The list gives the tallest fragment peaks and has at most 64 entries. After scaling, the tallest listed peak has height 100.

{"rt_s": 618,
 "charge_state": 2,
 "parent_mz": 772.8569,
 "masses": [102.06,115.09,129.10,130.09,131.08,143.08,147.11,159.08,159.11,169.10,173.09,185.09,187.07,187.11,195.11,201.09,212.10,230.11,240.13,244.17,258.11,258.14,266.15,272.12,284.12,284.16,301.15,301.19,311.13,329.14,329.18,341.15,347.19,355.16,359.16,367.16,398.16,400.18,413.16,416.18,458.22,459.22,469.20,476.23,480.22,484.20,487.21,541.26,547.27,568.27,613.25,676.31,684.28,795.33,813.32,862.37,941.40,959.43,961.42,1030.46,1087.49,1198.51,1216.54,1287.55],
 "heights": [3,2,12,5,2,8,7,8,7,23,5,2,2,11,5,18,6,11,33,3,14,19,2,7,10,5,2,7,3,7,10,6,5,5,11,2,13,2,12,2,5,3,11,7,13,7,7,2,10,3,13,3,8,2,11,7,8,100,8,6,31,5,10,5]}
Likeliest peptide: VSAAEGAPGEEAEAEK (99%)
Chemical formula: C63H101N17O28
Calculated monoisotopic mass: 1543.7002 Da
Explained intensity: 80%
Backbone bonds with an ion: 12 of 15
Precursor neutral mass: 1543.699 Da
Order not shown by the fragments: V1-S2, G9-E10, A14-E15
Labelled peaks:
102.06  imm E
115.09  AA-CO internal
129.10  y1-H2O
130.09  y1-NH3
131.08  SA-CO internal
143.08  AA internal
147.11  y1
159.08  SA internal
159.11  a2
169.10  b2-H2O
173.09  AE-CO internal
187.07  EG internal
187.11  b2
201.09  AE internal
212.10  SAA-H2O internal
230.11  SAA internal
240.13  b3-H2O
258.11  AEG internal
258.14  b3
272.12  AAE internal
284.12  PGE internal
301.19  a4
329.14  AAEG internal
329.18  b4
347.19  y3
355.16  EGAP internal
359.16  SAAE internal
458.22  b5
476.23  y4
480.22  y9^2
484.20  PGEEA internal
547.27  y5
568.27  b7-H2O
613.25  PGEEAE internal
676.31  y6
862.37  y8
959.43  y9
1030.46  y10
1087.49  y11
1198.51  b13
1216.54  y12
1287.55  y13

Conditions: The biological source of the sample is Homo sapiens. Sample conditions: run type: fraction series; material: post-mortem brain tissue; clinical group: dementia; fraction: ERLIC fraction 15. Fragmentation mode: HCD.